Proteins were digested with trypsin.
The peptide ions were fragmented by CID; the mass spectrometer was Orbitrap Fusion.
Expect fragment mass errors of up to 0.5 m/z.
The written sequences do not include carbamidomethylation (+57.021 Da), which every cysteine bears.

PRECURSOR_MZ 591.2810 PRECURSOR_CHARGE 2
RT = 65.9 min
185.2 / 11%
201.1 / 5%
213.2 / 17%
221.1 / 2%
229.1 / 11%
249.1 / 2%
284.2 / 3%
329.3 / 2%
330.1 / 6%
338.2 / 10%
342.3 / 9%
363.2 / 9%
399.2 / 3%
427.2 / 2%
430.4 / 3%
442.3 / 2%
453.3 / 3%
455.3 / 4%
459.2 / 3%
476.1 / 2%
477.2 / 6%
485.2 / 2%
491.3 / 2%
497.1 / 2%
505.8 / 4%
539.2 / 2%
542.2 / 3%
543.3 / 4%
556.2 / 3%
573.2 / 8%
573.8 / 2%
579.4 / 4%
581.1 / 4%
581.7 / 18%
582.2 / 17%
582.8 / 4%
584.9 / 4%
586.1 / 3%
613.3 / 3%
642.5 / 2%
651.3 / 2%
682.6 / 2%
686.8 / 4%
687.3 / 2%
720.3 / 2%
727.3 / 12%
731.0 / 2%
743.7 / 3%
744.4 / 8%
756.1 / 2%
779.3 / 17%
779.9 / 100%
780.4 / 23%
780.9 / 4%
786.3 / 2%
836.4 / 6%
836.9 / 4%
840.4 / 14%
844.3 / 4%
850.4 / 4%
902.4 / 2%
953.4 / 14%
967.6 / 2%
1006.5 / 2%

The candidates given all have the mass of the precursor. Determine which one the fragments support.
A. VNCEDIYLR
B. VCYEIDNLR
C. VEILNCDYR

Choose C, VEILNCDYR. Matched fragment ions of the b and y series: 3 for A, 2 for B and 12 for C.

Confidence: secure
Ions assigned: 582.2 is precursor-18^2 | 840.4 is y6 | 953.4 is y7 | 727.3 is y5 | 229.1 is b2 | 338.2 is y2 | 342.3 is b3 | 477.2 is y7^2 | 201.1 is a2 | 455.3 is b4 | 844.3 is b7 | 613.3 is y4 | 453.3 is y3